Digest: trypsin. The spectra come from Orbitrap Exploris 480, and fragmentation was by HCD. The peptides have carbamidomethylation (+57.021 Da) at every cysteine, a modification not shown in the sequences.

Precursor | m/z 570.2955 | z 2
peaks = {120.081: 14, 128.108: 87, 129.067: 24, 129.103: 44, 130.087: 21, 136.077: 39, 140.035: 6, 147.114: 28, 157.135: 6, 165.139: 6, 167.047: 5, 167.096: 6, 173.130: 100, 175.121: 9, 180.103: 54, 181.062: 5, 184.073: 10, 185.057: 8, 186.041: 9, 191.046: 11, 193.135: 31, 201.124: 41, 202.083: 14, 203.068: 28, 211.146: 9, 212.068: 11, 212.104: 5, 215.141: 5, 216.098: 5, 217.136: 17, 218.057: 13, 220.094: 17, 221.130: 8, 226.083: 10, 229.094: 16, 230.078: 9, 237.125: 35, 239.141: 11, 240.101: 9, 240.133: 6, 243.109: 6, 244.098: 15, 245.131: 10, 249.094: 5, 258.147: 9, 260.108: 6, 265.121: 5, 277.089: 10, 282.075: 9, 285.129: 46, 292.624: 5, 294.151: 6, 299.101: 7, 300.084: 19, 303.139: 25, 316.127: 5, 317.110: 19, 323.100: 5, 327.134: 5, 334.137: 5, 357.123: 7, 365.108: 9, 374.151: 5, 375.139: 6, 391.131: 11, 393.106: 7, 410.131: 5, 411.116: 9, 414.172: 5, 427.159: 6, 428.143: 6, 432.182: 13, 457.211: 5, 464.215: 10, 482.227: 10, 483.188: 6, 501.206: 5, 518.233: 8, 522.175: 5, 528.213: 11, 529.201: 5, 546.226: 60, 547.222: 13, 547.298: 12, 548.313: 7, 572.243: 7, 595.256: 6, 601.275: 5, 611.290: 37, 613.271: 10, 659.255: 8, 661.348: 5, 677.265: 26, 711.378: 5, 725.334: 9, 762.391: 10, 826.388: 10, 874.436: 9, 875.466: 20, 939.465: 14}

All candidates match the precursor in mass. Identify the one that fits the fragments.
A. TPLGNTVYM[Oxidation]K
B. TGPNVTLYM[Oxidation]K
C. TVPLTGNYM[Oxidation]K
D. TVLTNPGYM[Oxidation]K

Candidate D, TVLTNPGYM[Oxidation]K. The b and y ion matches total 3 for A, 3 for B, 5 for C and 8 for D.

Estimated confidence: 0.99
Peaks accounted for: a2 = 173.130, y1-H2O = 129.103, b2 = 201.124, Imm-Y = 136.077, y5 = 611.290, y1 = 147.114, y1-NH3 = 130.087, y8-CH4SO = 875.466, y8 = 939.465, y7 = 826.388, y6 = 725.334, y2 = 294.151, y3 = 457.211